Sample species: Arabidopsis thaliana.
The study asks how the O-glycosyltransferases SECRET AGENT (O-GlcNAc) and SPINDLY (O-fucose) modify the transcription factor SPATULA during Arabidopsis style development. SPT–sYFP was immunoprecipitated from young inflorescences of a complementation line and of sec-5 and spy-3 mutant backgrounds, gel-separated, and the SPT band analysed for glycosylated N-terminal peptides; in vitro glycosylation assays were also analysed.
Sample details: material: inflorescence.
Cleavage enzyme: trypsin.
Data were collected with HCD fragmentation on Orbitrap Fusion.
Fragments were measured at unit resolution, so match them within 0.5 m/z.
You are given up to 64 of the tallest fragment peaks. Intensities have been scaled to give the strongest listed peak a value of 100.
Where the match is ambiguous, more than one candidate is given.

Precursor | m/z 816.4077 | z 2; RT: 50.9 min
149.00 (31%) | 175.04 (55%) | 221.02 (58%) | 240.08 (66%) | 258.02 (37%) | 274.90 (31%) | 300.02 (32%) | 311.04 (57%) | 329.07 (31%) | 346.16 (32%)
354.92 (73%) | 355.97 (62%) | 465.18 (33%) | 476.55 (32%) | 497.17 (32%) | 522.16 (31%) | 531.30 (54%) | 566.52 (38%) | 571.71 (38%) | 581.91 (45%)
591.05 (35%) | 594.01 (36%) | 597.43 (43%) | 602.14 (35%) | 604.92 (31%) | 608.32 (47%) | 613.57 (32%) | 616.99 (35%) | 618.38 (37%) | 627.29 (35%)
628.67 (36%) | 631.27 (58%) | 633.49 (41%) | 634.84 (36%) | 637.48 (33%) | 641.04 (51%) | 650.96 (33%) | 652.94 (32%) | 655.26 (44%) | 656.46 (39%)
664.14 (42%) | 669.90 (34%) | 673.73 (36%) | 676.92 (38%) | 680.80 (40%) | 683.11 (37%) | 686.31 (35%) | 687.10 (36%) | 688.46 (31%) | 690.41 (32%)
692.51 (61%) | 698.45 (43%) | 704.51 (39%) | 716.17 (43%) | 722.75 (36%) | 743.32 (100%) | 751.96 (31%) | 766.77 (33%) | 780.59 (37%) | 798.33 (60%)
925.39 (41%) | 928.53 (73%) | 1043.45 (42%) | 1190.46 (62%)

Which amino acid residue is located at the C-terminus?
That is arginine (R).

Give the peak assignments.
175.04 → y1 +R
531.30 → y4 +LKD
743.32 → y6 +PD
928.53 → y8 +GQ
1043.45 → y9 +D
522.16 → y9²⁺
1190.46 → y10 +F
751.96 → y13²⁺ +QAL
258.02 → b2 +EQ
329.07 → b3 +A
240.08 → b2-H2O
311.04 → b3-H2O

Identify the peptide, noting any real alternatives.
EQALFDGQPDLKDR 99%

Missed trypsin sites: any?
1 missed: after K12.

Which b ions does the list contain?
b2 and b3.

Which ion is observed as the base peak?
m/z 743.32 represents y6, namely the last 6 residues (PDLKDR), charge 1+.

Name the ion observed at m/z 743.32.
Ion: y6. m/z: 743.32. Corresponds to the last 6 residues (PDLKDR), charge 1+.